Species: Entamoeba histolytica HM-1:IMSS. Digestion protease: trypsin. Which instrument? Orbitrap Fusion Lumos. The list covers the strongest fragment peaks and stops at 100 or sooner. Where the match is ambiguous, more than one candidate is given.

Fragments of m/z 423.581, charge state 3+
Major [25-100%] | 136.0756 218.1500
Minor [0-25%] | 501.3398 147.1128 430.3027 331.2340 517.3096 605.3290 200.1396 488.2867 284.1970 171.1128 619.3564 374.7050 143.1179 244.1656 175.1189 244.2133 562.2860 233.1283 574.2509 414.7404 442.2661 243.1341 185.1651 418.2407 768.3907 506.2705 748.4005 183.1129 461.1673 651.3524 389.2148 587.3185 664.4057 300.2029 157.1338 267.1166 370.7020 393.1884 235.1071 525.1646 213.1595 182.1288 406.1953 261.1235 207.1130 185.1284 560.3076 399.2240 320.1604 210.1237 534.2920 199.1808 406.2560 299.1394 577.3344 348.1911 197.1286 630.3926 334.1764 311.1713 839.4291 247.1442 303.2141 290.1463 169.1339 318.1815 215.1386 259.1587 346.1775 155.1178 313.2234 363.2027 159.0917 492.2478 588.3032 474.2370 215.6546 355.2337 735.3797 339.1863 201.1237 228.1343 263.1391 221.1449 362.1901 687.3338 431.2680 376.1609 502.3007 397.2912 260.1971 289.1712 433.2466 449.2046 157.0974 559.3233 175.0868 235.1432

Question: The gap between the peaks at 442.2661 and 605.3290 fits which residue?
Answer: Measured gap 163.0629 versus residue mass 163.0633: a match to tyrosine (Y).

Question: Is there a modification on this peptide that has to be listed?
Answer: The answer is no.

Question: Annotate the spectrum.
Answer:
mz,ion
136.0756,imm(Y)
218.1500,y2
501.3398,y5
147.1128,y1
430.3027,y4
331.2340,y3
605.3290,b5
200.1396,b2
284.1970,internal-AVL
171.1128,internal-AV
143.1179,internal-AV-CO
442.2661,b4
243.1341,internal-IE
185.1651,internal-VL-CO
768.3907,b6
183.1129,b2-NH3
587.3185,b5-H2O
664.4057,y6
157.1338,internal-LA-CO
235.1071,internal-YA
213.1595,internal-VL
182.1288,b2-H2O
406.1953,internal-IEY
207.1130,internal-YA-CO
185.1284,internal-LA
534.2920,internal-KIEY
577.3344,a5
334.1764,internal-YAV
839.4291,b7
215.1386,internal-IE-CO
313.2234,b3
588.3032,b5-NH3
215.6546,y4++
355.2337,internal-AVLA
201.1237,y2-NH3

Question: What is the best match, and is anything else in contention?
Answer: AKIEYYAVLAK
Chance of being right: 0.99
Likely also present: M[+15.9949]FDDLIVDRK, 3+, precursor 423.22. Ions: y2 303.2141, y3 418.2407, y4 517.3096, b4 525.1646, y5 630.3926